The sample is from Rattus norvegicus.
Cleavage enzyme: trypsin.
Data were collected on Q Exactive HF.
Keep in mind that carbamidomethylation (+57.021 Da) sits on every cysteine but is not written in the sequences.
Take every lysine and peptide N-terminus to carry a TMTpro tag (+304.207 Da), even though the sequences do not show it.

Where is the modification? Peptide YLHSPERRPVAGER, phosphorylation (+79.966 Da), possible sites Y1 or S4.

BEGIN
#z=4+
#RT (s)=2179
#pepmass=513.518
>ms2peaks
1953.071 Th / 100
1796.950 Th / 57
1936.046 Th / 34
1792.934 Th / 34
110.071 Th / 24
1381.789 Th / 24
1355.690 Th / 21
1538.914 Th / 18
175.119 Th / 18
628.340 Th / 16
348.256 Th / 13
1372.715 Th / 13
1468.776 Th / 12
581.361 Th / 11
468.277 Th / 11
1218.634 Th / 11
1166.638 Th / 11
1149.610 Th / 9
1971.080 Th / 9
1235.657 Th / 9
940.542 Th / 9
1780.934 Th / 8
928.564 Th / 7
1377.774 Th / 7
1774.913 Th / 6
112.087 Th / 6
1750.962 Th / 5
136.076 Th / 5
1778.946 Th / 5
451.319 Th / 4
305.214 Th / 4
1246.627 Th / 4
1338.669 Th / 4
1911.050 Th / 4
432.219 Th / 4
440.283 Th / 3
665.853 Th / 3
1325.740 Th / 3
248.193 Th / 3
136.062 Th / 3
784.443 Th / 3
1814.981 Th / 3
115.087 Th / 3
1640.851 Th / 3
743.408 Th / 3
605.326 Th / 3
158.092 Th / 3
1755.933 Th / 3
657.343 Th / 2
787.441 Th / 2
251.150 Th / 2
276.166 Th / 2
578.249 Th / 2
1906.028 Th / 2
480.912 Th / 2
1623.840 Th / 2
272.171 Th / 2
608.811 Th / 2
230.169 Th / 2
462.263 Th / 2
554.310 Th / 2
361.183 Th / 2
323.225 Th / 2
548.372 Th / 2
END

S4 accounts for b1 at 468.277 and b2 at 581.361, which Y1 cannot do. Result: site S4, YLHS[+79.9663]PERRPVAGER.

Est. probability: 99%
Annotated peaks: imm(H) = 110.071, y1 = 175.119, y6 = 628.340, y12-H3PO4 = 1372.715, b2 = 581.361, b1 = 468.277, y10 = 1166.638, y10-NH3 = 1149.610, y11-H3PO4 = 1235.657, y8 = 940.542, imm(R-NH3) = 112.087, imm(Y) = 136.076, b13-H3PO4 = 1778.946, intact tag = 305.214, y4 = 432.219, a1 = 440.283, b8-H3PO4 = 1325.740, y7 = 784.443, y13-H3PO4(2+) = 743.408, y1-NH3 = 158.092, b4-H3PO4 = 787.441, y8-NH3(2+) = 462.263, y3 = 361.183